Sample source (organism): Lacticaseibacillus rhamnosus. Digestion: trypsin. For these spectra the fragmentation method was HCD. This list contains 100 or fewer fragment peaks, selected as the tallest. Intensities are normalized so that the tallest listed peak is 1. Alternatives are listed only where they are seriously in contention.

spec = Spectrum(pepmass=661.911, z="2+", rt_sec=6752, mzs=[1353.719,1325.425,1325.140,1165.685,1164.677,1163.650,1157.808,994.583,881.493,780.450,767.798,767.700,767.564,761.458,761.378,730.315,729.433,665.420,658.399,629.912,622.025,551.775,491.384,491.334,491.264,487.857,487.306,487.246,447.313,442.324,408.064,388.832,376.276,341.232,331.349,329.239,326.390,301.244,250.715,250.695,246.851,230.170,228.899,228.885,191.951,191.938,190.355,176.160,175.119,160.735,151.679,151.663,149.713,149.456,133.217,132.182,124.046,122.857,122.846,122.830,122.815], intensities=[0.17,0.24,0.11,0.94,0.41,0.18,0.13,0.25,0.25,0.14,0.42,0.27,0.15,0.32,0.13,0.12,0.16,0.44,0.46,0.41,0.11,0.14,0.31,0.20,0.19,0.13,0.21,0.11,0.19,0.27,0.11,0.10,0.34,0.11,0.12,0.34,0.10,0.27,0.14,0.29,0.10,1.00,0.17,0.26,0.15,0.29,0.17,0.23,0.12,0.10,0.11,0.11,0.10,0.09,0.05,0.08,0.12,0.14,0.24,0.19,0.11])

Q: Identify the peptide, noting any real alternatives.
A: (tmt)-VLTDAFAK(tmt)
Conf.: 99%

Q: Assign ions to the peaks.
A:
- 230.170: whole tag
- 301.244: a1
- 329.239: b1
- 376.276: y1
- 442.324: b2
- 447.313: y2
- 658.399: b4
- 665.420: y4
- 729.433: b5
- 780.450: y5
- 881.493: y6
- 994.583: y7